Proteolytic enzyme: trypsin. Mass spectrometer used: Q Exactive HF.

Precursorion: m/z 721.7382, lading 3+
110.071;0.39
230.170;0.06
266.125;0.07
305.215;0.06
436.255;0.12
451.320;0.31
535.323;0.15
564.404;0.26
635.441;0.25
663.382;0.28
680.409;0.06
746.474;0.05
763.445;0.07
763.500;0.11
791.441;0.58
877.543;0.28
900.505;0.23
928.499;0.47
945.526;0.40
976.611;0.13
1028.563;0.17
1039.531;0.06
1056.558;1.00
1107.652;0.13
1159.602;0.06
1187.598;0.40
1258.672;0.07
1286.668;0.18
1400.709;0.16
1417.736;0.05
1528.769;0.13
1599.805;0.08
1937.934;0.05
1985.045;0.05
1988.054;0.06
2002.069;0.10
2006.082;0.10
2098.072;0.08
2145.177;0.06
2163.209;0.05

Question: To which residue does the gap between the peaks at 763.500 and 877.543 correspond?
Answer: The residue mass of asparagine (N) is 114.043, which matches the gap of 114.043.

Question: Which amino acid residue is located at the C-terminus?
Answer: That is lysine (K).

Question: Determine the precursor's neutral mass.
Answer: 2162.193 Da, obtained as 3 × (m/z − 1.00728).

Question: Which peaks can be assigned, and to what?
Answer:
ion	m/z
y1	451.320
y2	564.404
y3	635.441
y4	763.500
y5	877.543
y6	976.611
y7	1107.652
b1	436.255
b2	535.323
b3	663.382
b4	791.441
b5	928.499
b6	1056.558
b7	1187.598
b8	1286.668
b9	1400.709
b10	1528.769
b11	1599.805
y4-NH3	746.474
b6-NH3	1039.531
a4	763.445
a5	900.505
a6	1028.563
a7	1159.602
a8	1258.672
precursor	2163.209
internal QH	266.125
H immonium	110.071
intact tag	305.215

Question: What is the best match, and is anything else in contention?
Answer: {"[+304.2071]-MVQQHQMVNQALK[+304.2071]": "confident"}

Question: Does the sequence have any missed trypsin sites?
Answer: No missed sites.